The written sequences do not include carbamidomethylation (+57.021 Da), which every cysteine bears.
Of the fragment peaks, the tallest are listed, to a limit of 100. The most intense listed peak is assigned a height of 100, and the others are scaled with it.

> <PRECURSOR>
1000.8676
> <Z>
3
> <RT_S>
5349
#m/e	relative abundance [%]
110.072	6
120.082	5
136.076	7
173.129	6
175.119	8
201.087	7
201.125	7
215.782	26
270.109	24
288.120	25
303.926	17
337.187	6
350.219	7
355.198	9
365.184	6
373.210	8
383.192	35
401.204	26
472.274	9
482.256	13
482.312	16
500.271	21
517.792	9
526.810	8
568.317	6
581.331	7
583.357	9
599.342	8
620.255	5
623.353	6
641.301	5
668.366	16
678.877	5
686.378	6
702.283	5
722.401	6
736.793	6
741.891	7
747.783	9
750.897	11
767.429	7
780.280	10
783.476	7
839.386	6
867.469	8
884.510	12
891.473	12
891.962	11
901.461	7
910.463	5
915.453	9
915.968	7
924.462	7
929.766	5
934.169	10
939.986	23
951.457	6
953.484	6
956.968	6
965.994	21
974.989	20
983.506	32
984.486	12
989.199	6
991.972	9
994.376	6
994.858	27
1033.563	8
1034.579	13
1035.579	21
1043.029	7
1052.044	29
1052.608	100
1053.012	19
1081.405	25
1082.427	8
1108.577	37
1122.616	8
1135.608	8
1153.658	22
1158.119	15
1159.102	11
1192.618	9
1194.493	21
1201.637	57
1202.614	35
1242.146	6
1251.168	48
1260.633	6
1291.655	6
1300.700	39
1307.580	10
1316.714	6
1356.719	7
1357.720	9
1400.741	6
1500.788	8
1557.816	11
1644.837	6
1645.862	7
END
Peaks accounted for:
- y1, 175.119
- y4, 482.312
- y5, 583.357
- y7, 783.476
- y8, 884.510
- y10, 1052.608
- y10^2+, 526.810
- y11, 1153.658
- y12, 1316.714
- y15, 1557.816
- y16, 1644.837
- y17^2+, 891.473
- y18^2+, 939.986
- y19^2+, 983.506
- y20^2+, 1052.044
- y21^2+, 1108.577
- y22^2+, 1158.119
- y23^2+, 1201.637
- y24^2+, 1251.168
- y25^2+, 1300.700
- y27^2+, 1400.741
- y27^3+, 934.169
- b2, 201.087
- b3, 288.120
- b4, 401.204
- b5, 500.271
- b6, 599.342
- b7, 686.378
- b10, 1035.579
- b11, 1122.616
- b13, 1356.719
- b13^2+, 678.877
- b15, 1500.788
- b15^2+, 750.897
- b18^2+, 924.462
- b19^2+, 974.989
- y10-18, 1034.579
- y11-18^2+, 568.317
- y20-18^2+, 1043.029
- y23-18^2+, 1192.618
- y24-18^2+, 1242.146
- b3-18, 270.109
- b4-18, 383.192
- b5-18, 482.256
- b6-18, 581.331
- b7-18, 668.366
- b8-18, 767.429
- b15-18^2+, 741.891
- b18-18^2+, 915.453
- b19-18^2+, 965.994
- a4, 373.210
- a5, 472.274
- precursor-18^3+, 994.858
- internal SI-28, 173.129
- internal SI, 201.125
- internal VLH, 350.219
- H immonium, 110.072
- Y immonium, 136.076
- b13 isotope, 1357.720
Leading candidate: EASIVVSVLHSPHSGPSYTPATSITPPIR
Confidence: 0.99
Bonds covered: 22 of 28
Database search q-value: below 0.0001
Species: Mus musculus
Neutral mass: 2999.581 Da

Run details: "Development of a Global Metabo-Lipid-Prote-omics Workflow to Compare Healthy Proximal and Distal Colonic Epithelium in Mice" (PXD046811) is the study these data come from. organism=Mus musculus. Conditions of this sample: genotype: wild type; health: healthy. Cleaved with trypsin. MS2 spectra: HCD, acquired on Q Exactive HF-X.